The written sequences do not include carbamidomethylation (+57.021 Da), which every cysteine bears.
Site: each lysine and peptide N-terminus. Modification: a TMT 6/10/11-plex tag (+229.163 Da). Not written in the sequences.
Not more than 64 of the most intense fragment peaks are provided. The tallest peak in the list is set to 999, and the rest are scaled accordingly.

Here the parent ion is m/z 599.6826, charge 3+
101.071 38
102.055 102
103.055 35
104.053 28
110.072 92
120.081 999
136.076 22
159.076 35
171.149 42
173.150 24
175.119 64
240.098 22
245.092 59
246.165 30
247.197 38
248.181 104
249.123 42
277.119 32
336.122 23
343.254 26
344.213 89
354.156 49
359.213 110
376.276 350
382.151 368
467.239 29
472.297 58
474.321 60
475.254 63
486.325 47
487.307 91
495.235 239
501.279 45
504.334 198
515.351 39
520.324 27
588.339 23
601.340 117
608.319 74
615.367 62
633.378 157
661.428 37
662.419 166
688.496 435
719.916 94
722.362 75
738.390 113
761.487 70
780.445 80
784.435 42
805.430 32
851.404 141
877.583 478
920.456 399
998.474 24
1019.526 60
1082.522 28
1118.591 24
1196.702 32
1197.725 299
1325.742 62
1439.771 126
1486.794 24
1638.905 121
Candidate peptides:
1. EIEFGDVVFRK | 99%
Molecular formula: C78[13C]8H135N17[15N]2O22 | Calculated mass: 1796.0238 Da | Precursor mass error: +1.2 ppm | Explained intensity: 46% | Order not fixed by the main ion series: F4-G5, F9-R10
Annotated peaks: y1 at 376.276, y5 at 877.583, y8 at 1196.702, y9 at 1325.742, y10(2+) at 719.916, b1 at 359.213, b2 at 472.297, b3 at 601.340, b5 at 805.430, b6 at 920.456, b7 at 1019.526, b8 at 1118.591, y2-NH3 at 515.351, y3-NH3 at 662.419, y4-NH3 at 761.487, int. EF-CO at 249.123, int. EF at 277.119, immonium E at 102.055, immonium F at 120.081

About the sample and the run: Sample species: Staphylococcus aureus. Conditions of this sample: tmt mix: ticagrelor doses and temperatures (2D thermal proteome profiling). Digestion of the proteins employed trypsin. The instrument in this experiment was Q Exactive.